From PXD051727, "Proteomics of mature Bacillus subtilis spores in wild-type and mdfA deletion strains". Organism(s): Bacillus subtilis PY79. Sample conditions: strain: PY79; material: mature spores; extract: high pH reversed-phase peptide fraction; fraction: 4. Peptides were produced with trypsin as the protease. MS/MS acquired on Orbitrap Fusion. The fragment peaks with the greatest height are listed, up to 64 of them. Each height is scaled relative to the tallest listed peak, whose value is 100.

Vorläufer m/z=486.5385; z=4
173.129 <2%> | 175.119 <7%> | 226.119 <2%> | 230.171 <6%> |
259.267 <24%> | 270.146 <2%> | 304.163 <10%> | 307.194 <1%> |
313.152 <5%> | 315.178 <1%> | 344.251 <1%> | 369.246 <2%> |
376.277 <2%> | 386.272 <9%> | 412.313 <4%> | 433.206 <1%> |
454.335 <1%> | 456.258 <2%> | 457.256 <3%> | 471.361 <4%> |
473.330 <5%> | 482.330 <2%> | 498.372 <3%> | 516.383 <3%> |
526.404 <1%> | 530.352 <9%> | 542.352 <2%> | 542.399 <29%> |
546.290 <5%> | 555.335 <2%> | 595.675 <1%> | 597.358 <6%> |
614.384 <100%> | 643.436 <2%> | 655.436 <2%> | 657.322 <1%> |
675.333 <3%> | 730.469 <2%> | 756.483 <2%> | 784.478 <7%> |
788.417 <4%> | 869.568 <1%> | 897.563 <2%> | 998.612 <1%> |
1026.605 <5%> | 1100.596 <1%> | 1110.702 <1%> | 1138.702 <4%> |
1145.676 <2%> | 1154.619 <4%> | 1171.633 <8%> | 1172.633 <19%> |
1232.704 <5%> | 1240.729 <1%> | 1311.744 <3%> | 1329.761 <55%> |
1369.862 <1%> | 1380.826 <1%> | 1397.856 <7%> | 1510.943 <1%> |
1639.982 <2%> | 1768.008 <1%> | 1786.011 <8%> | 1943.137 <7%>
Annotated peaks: 175.12: y1 +R | 304.16: y2 +E | 433.21: y3 +E | 546.29: y4 +L | 675.33: y5 +E | 788.42: y6 +L | 1145.68: y7 +K[TMT6plex] | 1232.70: y8 +S | 1329.76: y9 +P | 386.27: b1 +[TMT6plex]-R | 614.38: b3 +ID | 1397.86: b8 | 1510.94: b9 +L | 1639.98: b10 +E | 657.32: y5-H2O | 1311.74: y9-H2O | 482.33: b2-NH3 | 597.36: b3-NH3 | 1138.70: b6-NH3 | 1380.83: b8-NH3 | 471.36: a2 | 1369.86: a8 | 1943.14: precursor | 542.35: PSK[TMT6plex] internal | 655.44: PSK[TMT6plex]L internal | 784.48: PSK[TMT6plex]LE internal | 897.56: PSK[TMT6plex]LEL internal | 230.17: whole tag
Sequences that fit:
1) [TMT6plex]-RIDPSK[TMT6plex]LELEER, very strong
Modified residues: a TMT 6/10/11-plex tag on the N-terminus and a TMT 6/10/11-plex tag on K6 | Formula: C79[13C]8H149N21[15N]2O26 | Mass error: -0.2 ppm | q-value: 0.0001 | Protein: Small ribosomal subunit protein uS5 (rpsE, P21467) | Location: 3-14 | Organism: Bacillus subtilis | Order not fixed by the main ion series: I2-D3